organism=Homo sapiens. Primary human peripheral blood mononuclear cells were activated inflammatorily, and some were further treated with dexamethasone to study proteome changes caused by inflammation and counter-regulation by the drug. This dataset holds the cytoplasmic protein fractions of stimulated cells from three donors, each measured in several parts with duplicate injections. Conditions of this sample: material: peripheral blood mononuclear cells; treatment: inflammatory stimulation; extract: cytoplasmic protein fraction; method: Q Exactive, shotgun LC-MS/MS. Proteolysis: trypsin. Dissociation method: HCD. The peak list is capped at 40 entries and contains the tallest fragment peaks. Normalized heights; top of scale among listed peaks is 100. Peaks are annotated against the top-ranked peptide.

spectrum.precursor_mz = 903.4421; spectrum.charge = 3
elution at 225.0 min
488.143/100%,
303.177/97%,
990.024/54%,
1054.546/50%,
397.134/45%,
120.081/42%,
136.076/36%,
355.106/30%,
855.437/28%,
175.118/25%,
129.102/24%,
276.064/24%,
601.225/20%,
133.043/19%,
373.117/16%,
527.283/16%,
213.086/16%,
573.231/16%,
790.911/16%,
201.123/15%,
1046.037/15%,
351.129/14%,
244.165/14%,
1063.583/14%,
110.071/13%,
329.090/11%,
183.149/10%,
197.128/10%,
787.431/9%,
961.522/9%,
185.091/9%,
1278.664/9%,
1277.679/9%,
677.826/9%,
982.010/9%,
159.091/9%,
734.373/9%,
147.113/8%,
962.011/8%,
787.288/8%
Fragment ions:
y1 +R: 175.118
y2 +Q: 303.177
y12++: 677.826
y13++ +L: 734.373
y14++ +L: 790.911
y15++ +E: 855.437
y17++ +LV: 961.522
y18++ +G: 990.024
y19++ +E: 1054.546
b2 +[-17.0265]-QT: 213.086
b3 +C[+57.0215]: 373.117
b4 +D: 488.143
b5 +I: 601.225
b7 +EG: 787.288
y19-NH3++: 1046.037
b3-H2O: 355.106
a2: 185.091
a5: 573.231
internal C[+57.0215]D: 276.064
H immonium: 110.071
C(cam) immonium: 133.043
What it could be:
- [-17.0265]-QTC[+57.0215]DIEGLVELLNRVQSSGAHDQR (confident)
PTMs: cyclisation to pyroglutamate on the N-terminus and carbamidomethylation on C3
Chemical formula: C111H182N36O41S
Theoretical neutral mass: 2707.2984 Da
Share of listed intensity explained: 65%
Bond coverage: 12 of 23
Protein: Regulator of G-protein signaling 14 (RGS14, O43566)
Position in protein: 494-517
Order not fixed by the main ion series: Q1-T2, L8-V9, N13-D22